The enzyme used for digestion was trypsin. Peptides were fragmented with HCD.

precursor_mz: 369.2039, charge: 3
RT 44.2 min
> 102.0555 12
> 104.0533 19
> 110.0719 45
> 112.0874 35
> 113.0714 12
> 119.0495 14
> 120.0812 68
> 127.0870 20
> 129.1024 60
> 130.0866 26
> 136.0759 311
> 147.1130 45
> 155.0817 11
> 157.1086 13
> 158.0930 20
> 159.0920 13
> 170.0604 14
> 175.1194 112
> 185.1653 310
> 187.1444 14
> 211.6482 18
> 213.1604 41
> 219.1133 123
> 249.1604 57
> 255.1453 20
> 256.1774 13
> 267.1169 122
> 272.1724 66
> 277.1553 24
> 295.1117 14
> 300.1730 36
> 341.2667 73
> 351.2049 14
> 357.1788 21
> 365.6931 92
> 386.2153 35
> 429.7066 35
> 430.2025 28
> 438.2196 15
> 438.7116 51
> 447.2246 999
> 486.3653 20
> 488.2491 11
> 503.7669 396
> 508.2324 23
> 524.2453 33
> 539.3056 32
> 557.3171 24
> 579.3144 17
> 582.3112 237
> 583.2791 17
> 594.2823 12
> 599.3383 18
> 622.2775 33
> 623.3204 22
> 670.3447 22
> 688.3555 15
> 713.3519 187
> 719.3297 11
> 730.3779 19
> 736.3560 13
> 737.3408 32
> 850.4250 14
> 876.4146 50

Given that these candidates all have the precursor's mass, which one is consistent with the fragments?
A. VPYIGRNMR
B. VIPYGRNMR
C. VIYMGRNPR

C (VIYMGRNPR).

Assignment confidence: high, 99%
Fragment annotation: {"y(7)^2": 447.2246, "y(8)^2": 503.7669, "immonium Y": 136.0759, "a(2)": 185.1653, "y(5)-NH3": 582.3112, "y(6)-NH3": 713.3519, "int. YM-CO": 267.1169, "y(1)": 175.1194, "y(6)^2": 365.6931, "y(2)": 272.1724, "int. IY-CO": 249.1604, "y(7)-NH3^2": 438.7116, "y(7)-NH3": 876.4146, "b(2)": 213.1604, "y(5)^2": 300.1730, "y(3)": 386.2153, "immonium R-NH3": 112.0874, "int. IY": 277.1553, "int. YMGR": 508.2324, "y(6)-NH3^2": 357.1788, "y(2)-NH3": 255.1453, "y(1)-NH3": 158.0930, "immonium M": 104.0533, "y(6)": 730.3779, "y(5)": 599.3383, "int. YM": 295.1117, "y(1)-H2O": 157.1086}